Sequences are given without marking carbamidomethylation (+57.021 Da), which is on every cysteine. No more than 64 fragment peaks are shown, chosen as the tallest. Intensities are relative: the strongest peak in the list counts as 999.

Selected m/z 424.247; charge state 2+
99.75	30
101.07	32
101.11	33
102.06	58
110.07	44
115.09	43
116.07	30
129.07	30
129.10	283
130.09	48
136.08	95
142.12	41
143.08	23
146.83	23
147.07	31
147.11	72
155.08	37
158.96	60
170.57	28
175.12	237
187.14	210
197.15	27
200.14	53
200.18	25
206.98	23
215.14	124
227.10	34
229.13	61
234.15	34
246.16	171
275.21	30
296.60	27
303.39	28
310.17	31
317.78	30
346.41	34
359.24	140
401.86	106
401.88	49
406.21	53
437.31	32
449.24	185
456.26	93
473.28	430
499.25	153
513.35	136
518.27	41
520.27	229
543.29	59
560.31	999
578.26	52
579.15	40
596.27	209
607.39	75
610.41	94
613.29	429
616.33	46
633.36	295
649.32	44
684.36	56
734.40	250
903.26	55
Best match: ITIATNSK
Match confidence: near certain
Modifications: none; Chemical formula: C36H66N10O13; Calculated mass: 846.4811 Da; Matched intensity: 28%; Cleavages seen: 6 of 7
Fragment ions: 633.36 y6, 129.10 y1-H2O, 734.40 y7, 520.27 y5, 187.14 a2, 449.24 y4, 215.14 b2, 147.11 y1, 684.36 b7-NH3, 130.09 y1-NH3, 616.33 y6-NH3, 234.15 y2, 101.11 K immonium
Probably co-isolated: KSGPENVSNIAR, 3+, precursor 424.56. Ions: 175.12 y1, 246.16 y2, 359.24 y3, 473.28 y4, 499.25 b5, 560.31 y5, 613.29 b6

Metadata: The sample analysed here came from Schistosoma mansoni. Experimental condition: material: esophageal fragment of adult worm; time: adult, 45 days after mouse infection. Proteins were subjected to digestion with trypsin. Instrument | Q Exactive HF.